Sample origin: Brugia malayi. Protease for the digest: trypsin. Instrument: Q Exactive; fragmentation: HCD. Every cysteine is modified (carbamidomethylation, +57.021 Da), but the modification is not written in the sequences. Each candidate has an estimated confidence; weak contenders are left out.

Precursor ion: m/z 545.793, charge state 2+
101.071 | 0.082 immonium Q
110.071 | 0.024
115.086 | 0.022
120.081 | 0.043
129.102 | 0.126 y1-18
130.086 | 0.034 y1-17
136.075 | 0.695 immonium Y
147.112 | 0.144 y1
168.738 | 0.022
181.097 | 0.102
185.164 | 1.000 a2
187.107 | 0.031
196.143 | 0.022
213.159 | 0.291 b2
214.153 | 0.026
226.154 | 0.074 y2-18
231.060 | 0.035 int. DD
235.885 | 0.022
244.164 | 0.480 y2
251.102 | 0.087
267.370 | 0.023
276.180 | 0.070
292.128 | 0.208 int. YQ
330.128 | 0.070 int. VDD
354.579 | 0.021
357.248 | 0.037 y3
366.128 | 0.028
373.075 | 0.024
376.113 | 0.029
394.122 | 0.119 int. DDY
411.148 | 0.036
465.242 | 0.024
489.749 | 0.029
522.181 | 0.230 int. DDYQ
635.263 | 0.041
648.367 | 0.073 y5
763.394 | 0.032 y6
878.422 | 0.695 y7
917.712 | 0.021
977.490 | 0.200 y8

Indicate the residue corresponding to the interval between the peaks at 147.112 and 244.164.
Delta = 97.052; match: proline (P) (residue mass 97.053).

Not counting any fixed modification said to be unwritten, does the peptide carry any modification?
Negative.

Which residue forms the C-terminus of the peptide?
K, lysine.

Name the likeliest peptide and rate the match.
IVDDYQIPK
ID confidence: almost certain, 99%

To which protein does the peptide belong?
Bm9346 (bma-ttr-17.4, A0A0J9XRW3), residues 100 to 108.

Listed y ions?
y1, y2, y3, y5, y6, y7 and y8.

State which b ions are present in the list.
b2.